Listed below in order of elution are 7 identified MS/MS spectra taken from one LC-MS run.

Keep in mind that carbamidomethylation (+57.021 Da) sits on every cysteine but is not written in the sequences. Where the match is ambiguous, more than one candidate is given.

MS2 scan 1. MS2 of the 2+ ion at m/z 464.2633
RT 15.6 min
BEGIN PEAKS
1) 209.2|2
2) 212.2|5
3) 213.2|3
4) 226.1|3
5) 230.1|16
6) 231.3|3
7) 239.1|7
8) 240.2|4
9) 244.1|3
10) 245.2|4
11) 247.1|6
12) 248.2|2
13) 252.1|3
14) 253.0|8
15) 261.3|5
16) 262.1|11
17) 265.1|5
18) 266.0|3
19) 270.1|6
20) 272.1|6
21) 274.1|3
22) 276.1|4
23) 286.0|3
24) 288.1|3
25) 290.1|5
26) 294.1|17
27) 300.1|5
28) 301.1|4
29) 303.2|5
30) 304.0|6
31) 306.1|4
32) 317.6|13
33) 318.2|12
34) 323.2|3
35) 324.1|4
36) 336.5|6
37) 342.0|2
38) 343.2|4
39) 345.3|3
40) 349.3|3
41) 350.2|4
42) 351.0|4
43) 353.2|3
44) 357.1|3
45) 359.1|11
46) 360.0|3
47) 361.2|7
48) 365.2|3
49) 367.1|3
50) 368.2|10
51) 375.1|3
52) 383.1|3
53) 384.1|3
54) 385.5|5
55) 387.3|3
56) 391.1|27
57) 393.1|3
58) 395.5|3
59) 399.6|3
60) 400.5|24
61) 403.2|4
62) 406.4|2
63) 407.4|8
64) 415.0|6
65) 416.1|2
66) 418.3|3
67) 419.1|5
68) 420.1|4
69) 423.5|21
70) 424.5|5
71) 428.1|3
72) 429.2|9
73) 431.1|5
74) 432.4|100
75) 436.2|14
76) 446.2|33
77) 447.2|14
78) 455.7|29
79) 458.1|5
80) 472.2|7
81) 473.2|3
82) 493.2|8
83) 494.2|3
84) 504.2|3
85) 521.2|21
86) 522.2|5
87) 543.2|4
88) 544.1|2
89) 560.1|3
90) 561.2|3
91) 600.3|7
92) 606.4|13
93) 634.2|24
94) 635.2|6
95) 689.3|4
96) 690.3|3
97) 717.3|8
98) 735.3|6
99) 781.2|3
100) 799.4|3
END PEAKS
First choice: IRNHLM[+15.9949]K
Estimated probability: 95%
Modified residues: oxidation on M6 | Molecular formula: C39H70N14O10S | Bond coverage: 3 of 6 | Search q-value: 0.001
Peak annotations: y2 = 294.1, y3 = 407.4, b2 = 270.1, b4 = 521.2, b5 = 634.2, b2-NH3 = 253.0, a5 = 606.4, b4 M+1 = 522.2, b5 M+1 = 635.2

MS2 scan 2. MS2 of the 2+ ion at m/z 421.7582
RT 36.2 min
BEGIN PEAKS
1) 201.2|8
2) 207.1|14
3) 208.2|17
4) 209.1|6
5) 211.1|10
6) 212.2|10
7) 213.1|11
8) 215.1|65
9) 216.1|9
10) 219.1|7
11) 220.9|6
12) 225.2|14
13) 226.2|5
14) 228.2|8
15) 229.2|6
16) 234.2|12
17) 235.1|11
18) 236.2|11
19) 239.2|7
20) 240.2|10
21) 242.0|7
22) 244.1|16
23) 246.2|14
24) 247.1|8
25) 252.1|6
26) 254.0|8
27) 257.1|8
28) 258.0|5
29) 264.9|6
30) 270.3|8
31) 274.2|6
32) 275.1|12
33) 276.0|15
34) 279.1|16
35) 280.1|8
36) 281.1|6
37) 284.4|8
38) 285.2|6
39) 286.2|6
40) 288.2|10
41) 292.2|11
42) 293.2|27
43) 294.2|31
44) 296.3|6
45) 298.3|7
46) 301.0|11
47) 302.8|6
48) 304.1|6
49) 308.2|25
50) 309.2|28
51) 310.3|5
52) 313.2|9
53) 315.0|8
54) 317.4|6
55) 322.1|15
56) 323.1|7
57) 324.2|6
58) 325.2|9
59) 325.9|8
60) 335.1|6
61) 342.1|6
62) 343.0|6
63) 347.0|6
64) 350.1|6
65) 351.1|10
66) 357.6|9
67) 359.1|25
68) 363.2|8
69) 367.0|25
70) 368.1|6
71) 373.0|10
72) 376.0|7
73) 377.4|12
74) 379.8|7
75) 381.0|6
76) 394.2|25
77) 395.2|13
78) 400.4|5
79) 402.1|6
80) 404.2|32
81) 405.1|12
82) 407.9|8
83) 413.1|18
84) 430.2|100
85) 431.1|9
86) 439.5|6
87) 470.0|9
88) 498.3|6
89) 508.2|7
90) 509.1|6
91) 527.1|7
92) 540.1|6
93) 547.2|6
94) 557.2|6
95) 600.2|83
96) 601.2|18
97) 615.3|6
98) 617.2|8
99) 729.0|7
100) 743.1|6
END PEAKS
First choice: ELGIALAR
Estimated probability: 95%
Modified residues: none | Molecular formula: C37H67N11O11 | Bond coverage: 4 of 7 | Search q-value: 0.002
Peak annotations: y2 = 246.2, y3 = 359.1, y4 = 430.2, y6 = 600.2, y3-NH3 = 342.1, a2 = 215.1, y4 M+1 = 431.1, y6 M+1 = 601.2

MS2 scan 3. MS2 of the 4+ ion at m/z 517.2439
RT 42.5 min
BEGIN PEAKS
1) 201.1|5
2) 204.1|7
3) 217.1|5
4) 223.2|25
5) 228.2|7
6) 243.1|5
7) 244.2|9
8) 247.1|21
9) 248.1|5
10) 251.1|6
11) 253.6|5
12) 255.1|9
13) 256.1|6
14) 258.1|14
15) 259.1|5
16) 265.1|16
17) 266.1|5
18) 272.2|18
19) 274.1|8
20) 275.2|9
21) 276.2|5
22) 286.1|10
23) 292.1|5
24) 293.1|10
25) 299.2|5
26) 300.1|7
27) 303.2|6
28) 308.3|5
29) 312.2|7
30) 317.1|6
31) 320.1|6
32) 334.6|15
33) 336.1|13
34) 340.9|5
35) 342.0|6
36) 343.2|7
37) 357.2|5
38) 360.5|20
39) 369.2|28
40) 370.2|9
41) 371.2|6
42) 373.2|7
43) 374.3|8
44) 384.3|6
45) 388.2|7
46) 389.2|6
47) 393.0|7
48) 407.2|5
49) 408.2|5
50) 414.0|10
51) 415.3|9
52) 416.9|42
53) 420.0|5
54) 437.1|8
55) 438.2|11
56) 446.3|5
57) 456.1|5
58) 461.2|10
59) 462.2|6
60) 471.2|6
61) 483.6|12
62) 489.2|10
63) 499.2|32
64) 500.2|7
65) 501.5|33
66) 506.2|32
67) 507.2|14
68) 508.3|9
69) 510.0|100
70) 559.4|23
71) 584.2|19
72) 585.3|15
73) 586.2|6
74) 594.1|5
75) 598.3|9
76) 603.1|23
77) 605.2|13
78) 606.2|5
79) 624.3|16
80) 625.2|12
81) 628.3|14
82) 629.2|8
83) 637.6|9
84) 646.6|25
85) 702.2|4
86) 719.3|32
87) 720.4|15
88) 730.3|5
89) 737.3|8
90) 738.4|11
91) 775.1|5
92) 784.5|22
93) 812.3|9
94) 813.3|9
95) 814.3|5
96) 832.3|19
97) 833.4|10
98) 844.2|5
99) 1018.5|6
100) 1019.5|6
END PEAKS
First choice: EYYDGFSSVWLNVHGHR
Estimated probability: 99%
Modified residues: none | Molecular formula: C95H128N26O27 | Bond coverage: 12 of 16 | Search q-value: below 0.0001
Peak annotations: y2 = 312.2, y3 = 369.2, y4 = 506.2, y5 = 605.2, y6 = 719.3, y7 = 832.3, y7^2 = 416.9, y8 = 1018.5, y8^2 = 510.0, y9^2 = 559.4, y13^3 = 499.2, b2 = 293.1, b3 = 456.1, b5 = 628.3, y4-NH3 = 489.2, b3-H2O = 438.2, a2 = 265.1, y11^2 or y16^3 = 646.6, y3 M+1 = 370.2, y4 M+1 = 507.2, y5 M+1 = 606.2, y6 M+1 = 720.4, y7 M+1 = 833.4

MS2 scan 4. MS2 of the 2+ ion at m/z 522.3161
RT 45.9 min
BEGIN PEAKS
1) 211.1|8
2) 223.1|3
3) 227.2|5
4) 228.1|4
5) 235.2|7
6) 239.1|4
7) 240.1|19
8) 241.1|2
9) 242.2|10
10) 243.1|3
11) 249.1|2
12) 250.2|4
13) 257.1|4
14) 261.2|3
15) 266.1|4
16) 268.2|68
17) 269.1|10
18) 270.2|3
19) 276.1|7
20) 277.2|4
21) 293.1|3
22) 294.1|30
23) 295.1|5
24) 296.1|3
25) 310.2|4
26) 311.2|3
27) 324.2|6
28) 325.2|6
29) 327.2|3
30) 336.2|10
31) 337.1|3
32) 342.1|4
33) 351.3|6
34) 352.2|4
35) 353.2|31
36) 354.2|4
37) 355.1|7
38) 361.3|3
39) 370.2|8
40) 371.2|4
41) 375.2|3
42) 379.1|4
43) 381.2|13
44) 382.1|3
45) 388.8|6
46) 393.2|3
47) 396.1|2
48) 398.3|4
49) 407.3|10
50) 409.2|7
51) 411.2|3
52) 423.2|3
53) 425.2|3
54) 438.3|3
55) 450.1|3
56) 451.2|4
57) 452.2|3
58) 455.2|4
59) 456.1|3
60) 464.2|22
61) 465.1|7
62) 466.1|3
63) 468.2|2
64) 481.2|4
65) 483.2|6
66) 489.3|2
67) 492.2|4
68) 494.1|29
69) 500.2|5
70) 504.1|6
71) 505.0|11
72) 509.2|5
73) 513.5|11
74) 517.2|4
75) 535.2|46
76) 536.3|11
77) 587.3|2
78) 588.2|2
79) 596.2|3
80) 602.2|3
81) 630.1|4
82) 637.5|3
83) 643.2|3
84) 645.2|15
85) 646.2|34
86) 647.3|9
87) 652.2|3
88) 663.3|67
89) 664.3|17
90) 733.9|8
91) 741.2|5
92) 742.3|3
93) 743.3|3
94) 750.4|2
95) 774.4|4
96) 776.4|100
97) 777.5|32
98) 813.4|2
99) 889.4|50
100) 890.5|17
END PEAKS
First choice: GPLLQAGLFK
Estimated probability: 99%
Modified residues: none | Molecular formula: C50H82N12O12 | Bond coverage: 7 of 9 | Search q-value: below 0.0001
Peak annotations: y2 = 294.1, y3 = 407.3, y4 = 464.2, y5 = 535.2, y6 = 663.3, y7 = 776.4, y8 = 889.4, b4 = 381.2, b5 = 509.2, b8 = 750.4, y2-H2O = 276.1, b3-H2O = 250.2, b5-NH3 = 492.2, a3 = 240.1, a4 = 353.2, b3 or y5^2 = 268.2, prec-H2O^2 = 513.5, b4 M+1 = 382.1, y4 M+1 = 465.1, y5 M+1 = 536.3, y6 M+1 = 664.3, y7 M+1 = 777.5, y8 M+1 = 890.5

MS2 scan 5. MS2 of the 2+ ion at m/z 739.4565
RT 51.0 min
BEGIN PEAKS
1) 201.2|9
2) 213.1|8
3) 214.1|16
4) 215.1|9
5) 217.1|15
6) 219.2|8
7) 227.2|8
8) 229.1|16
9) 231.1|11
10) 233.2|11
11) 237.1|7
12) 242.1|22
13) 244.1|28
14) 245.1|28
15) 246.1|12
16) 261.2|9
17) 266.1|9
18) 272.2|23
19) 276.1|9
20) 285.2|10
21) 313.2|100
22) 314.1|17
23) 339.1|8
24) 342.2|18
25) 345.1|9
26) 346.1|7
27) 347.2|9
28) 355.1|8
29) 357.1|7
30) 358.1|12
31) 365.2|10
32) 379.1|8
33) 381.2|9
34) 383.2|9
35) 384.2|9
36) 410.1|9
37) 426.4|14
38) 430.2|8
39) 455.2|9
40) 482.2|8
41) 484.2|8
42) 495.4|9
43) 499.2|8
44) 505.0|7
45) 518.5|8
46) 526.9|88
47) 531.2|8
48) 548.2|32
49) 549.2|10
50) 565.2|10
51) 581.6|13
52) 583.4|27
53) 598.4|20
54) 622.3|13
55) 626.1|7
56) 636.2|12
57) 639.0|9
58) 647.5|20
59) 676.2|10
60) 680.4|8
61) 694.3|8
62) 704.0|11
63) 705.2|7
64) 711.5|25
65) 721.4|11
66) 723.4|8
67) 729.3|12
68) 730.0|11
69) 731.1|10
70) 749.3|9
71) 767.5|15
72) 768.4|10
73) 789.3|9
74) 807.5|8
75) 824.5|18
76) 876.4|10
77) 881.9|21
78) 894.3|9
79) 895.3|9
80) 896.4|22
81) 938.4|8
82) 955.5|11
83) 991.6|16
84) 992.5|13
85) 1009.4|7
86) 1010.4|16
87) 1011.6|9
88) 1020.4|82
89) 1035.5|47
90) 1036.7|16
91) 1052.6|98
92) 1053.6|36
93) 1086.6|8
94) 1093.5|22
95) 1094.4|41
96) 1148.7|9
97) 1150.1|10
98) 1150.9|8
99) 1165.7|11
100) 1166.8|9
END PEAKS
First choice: ALQLPMIIVARPR
Estimated probability: 99%
Modified residues: none | Molecular formula: C67H120N20O15S | Bond coverage: 10 of 12 | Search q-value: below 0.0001
Peak annotations: y2 = 272.2, y4 = 499.2, y5 = 598.4, y6 = 711.5, y7 = 824.5, y8 = 955.5, y9 = 1052.6, y9^2 = 526.9, y10 = 1165.7, y10^2 = 583.4, y11^2 = 647.5, y12^2 = 704.0, b3 = 313.2, b4 = 426.4, b7 = 767.5, y7-NH3 = 807.5, y10-NH3 = 1148.7, a3 = 285.2, a5 = 495.4, b7 M+1 = 768.4, y9 M+1 = 1053.6, y10 M+1 = 1166.8

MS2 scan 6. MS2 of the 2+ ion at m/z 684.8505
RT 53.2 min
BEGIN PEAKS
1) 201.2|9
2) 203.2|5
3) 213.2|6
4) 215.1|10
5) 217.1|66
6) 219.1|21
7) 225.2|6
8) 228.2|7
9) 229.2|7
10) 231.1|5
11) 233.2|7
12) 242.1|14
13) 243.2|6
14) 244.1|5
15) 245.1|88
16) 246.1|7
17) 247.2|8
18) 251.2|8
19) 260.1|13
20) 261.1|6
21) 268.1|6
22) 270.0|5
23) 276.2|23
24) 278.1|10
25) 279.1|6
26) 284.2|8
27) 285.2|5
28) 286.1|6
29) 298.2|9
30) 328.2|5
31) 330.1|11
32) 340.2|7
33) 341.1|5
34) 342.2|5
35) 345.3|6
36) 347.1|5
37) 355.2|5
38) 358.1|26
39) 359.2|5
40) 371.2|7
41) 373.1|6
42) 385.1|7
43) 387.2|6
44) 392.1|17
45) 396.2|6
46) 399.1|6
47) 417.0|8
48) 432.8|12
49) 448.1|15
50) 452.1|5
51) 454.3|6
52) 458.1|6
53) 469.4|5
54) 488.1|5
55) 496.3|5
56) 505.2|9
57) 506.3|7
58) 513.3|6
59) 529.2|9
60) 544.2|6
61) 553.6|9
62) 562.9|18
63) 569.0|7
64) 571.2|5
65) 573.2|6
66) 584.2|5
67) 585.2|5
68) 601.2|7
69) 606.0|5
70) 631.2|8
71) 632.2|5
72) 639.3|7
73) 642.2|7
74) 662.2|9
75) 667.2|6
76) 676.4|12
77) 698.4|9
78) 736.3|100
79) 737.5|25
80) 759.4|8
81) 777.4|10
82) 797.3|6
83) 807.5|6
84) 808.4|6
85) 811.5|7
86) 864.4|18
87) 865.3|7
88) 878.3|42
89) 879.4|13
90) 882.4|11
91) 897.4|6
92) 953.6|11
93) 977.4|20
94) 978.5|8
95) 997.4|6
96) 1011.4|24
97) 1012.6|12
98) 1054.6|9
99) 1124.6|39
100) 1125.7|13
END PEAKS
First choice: LMFVTDVDGIMK
Estimated probability: 99%
Modified residues: none | Molecular formula: C61H101N13O18S2 | Bond coverage: 7 of 11 | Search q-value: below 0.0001
Peak annotations: y2 = 278.1, y4 = 448.1, y6 = 662.2, y7 = 777.4, y8 = 878.3, y9 = 977.4, y10 = 1124.6, y10^2 = 562.9, b2 = 245.1, b3 = 392.1, y2-H2O = 260.1, a2 = 217.1, y8 M+1 = 879.4, y10 M+1 = 1125.7

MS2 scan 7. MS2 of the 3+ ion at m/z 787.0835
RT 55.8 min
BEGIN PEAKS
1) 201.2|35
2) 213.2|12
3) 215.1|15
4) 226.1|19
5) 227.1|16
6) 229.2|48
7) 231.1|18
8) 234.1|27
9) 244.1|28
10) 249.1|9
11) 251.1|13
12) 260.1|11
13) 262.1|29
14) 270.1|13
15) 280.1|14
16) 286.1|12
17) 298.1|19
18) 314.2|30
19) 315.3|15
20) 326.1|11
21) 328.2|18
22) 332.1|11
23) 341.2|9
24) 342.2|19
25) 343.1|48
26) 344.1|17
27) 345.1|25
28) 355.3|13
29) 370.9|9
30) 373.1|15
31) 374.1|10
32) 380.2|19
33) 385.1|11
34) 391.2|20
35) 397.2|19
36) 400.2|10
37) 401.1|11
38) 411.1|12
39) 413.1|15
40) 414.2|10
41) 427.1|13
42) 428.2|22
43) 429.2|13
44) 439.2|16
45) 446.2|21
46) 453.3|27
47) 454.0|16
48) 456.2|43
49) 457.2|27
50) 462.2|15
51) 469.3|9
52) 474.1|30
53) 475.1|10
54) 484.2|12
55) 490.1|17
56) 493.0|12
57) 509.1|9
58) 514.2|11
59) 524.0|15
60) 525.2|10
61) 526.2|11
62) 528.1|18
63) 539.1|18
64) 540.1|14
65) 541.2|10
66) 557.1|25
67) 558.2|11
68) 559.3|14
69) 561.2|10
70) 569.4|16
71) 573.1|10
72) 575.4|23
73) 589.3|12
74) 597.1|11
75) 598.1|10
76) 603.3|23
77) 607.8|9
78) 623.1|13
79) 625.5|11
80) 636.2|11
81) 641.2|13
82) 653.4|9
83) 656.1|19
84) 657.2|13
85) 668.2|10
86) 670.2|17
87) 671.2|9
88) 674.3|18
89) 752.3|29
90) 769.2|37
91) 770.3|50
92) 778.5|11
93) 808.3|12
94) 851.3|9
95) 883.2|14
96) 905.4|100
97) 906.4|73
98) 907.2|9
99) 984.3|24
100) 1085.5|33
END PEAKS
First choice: AQNVALASLPQFTIPGDISSSSR
Estimated probability: 90%
Modified residues: none | Molecular formula: C102H167N29O35 | Bond coverage: 7 of 22 | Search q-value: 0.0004
Peak annotations: y2 = 262.1, y6 = 636.2, y8 = 808.3, y9 = 905.4, b3 = 314.2, b4 = 413.1, b5 = 484.2, a3 = 286.1, y9 M+1 = 906.4

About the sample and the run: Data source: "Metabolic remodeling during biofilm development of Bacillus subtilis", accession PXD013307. The sample was taken from Bacillus subtilis subsp. subtilis NCIB 3610 = ATCC 6051 = DSM 10. Sample conditions: strain: NCIB 3610; material: pellicle biofilm cells; time: 28 h. The digestion used trypsin. Spectra were acquired by HCD fragmentation. MS2 resolution: low (0.5 m/z tolerance).